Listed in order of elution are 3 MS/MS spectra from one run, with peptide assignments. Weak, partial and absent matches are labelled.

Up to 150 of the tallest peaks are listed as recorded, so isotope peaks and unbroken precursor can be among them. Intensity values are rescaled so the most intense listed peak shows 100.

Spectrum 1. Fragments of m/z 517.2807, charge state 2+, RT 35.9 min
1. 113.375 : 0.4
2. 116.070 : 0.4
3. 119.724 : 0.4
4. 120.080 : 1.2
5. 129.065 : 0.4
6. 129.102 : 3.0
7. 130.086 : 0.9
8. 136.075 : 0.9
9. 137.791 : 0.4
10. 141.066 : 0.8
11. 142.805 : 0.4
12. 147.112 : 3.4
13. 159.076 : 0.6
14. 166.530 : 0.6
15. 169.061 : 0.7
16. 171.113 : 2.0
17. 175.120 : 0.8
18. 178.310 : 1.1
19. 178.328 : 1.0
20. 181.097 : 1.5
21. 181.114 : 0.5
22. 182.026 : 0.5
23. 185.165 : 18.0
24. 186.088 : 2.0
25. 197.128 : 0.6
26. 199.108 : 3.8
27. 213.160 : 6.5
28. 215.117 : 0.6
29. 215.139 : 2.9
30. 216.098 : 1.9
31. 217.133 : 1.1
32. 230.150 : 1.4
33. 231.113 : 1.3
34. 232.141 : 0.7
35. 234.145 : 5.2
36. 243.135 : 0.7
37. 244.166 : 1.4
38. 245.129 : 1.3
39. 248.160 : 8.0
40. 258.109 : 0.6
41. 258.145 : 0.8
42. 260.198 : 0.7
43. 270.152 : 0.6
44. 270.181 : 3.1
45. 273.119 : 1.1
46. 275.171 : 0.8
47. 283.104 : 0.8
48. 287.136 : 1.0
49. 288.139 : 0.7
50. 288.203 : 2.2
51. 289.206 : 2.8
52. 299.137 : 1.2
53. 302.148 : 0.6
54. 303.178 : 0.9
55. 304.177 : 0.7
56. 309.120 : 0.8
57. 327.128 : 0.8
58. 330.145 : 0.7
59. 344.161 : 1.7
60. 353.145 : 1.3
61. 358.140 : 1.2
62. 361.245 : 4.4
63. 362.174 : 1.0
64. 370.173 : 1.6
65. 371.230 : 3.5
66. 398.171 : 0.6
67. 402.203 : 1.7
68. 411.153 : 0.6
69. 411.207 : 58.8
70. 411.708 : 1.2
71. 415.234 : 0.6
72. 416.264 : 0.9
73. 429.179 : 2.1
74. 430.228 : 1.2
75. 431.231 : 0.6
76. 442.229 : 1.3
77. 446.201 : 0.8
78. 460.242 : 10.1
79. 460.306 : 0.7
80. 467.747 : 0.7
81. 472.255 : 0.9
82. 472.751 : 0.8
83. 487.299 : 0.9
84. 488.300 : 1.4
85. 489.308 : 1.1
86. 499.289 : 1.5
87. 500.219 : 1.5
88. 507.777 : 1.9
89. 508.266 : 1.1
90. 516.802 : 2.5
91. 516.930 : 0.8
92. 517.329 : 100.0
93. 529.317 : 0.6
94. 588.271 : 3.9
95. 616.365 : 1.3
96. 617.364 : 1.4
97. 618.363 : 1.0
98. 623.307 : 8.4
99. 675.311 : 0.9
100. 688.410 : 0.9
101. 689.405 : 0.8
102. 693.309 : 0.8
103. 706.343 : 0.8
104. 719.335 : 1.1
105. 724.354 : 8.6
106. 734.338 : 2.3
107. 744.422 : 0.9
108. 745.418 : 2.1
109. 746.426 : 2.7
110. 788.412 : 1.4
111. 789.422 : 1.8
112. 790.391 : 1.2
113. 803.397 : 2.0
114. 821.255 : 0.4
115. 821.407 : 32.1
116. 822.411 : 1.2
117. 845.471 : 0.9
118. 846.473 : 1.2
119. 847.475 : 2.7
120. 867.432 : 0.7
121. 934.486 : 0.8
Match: VLPTYPESK, probability 98%
Molecular formula: C48H76N10O15
Interpreted peaks: 129.10 [y1-H2O]; 130.09 [y1-NH3]; 136.08 [imm. Y]; 147.11 [y1]; 171.11 [int PT-CO]; 181.10 [int PT-H2O]; 185.17 [a2]; 199.11 [int PT]; 213.16 [b2]; 234.15 [y2]; 344.16 [int PTY-H2O]; 362.17 [int PTY]; 402.20 [y7-H2O^2]; 411.21 [y7^2]; 411.71 [y7^2 isotope]; 442.23 [y4-H2O]; 460.24 [y4]; 467.75 [y8^2]; 588.27 [int PTYPE]; 623.31 [y5]; 706.34 [y6-H2O]; 724.35 [y6]; 803.40 [y7-H2O]; 821.41 [y7]; 822.41 [y7 isotope]; 934.49 [y8]

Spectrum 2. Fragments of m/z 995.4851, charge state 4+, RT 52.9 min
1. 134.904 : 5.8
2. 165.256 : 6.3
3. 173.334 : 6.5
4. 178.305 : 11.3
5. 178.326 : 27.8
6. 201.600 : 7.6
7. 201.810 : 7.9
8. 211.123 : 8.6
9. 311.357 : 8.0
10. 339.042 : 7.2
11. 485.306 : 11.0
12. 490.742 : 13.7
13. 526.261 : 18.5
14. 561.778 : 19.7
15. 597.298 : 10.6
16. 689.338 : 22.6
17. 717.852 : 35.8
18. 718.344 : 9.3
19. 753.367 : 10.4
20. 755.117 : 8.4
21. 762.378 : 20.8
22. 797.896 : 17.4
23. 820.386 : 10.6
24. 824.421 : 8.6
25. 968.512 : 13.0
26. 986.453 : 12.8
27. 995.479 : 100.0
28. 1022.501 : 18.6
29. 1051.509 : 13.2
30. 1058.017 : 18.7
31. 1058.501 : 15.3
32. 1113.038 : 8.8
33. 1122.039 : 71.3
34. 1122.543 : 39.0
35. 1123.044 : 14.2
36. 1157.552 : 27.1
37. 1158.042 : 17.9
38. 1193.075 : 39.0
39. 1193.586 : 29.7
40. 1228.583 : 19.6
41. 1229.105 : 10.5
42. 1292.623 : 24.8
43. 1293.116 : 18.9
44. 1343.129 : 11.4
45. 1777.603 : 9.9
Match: unknown

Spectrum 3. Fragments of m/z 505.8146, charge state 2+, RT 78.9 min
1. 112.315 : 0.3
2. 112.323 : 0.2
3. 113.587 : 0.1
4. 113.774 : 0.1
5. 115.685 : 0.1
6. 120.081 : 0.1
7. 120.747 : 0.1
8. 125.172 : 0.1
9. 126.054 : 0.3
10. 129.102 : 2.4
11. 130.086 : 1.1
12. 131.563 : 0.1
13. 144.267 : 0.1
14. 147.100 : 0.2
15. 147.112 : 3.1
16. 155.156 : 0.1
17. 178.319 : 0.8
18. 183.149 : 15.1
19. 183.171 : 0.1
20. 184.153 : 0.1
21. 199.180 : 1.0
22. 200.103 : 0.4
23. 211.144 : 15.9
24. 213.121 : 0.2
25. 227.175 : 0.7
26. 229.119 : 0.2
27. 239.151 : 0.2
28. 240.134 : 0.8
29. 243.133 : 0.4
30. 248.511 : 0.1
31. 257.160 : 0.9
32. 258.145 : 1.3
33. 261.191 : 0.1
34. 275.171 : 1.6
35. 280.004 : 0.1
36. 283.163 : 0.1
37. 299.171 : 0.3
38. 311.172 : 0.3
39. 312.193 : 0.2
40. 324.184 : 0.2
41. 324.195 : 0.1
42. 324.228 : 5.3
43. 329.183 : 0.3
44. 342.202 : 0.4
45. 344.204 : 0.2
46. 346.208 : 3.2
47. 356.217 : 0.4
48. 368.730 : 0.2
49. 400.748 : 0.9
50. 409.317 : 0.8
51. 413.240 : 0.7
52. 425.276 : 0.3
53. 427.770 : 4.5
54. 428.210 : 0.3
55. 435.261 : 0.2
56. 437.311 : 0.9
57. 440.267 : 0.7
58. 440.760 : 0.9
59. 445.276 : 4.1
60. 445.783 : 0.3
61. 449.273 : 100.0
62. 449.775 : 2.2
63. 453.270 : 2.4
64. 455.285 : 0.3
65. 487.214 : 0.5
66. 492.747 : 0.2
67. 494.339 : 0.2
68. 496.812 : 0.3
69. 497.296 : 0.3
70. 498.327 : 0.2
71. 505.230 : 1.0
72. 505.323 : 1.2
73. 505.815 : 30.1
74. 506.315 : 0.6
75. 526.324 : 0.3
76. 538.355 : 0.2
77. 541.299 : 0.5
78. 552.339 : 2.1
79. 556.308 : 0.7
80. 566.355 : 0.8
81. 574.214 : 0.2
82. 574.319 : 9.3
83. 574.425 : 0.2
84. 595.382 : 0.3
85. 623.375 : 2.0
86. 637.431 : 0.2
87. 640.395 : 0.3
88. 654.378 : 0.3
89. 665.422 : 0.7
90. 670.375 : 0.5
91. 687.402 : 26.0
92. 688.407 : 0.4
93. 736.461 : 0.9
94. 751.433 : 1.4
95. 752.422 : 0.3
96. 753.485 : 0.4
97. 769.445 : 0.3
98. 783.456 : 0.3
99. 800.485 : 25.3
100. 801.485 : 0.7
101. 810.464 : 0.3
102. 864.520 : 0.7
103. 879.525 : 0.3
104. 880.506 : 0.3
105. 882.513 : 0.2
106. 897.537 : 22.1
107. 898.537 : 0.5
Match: LPIKPVTDK, probability 75%; else anything else, probability 25%
Interpreted peaks: 129.10 [y1-H2O]; 130.09 [y1-NH3]; 147.11 [y1]; 183.15 [a2]; 184.15 [a2 isotope]; 211.14 [b2]; 324.23 [b3]; 344.20 [y6^2]; 400.75 [y7^2]; 440.27 [y8-H2O^2]; 440.76 [y8-NH3^2]; 449.27 [y8^2]; 449.78 [y8^2 isotope]; 496.81 [precursor-H2O^2]; 505.82 [precursor^2]; 506.32 [precursor^2 isotope]; 541.30 [y5-H2O]; 670.38 [y6-NH3]; 687.40 [y6]; 688.41 [y6 isotope]; 783.46 [y7-NH3]; 800.49 [y7]; 801.49 [y7 isotope]; 864.52 [b8]; 879.53 [y8-H2O]; 880.51 [y8-NH3]; 897.54 [y8]; 898.54 [y8 isotope]

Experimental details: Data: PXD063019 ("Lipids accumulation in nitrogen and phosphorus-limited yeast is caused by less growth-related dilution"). Organisms in this study: Yarrowia lipolytica and Rhodotorula toruloides. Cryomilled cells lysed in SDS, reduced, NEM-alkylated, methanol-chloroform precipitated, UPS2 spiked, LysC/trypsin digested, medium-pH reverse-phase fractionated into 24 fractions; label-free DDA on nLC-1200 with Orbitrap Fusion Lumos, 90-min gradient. Conditions of this sample: strain: IFO0880; material: cells; method: label-free data-dependent acquisition, Orbitrap Fusion Lumos. For digestion, trypsin was used. The spectra were recorded with HCD fragmentation.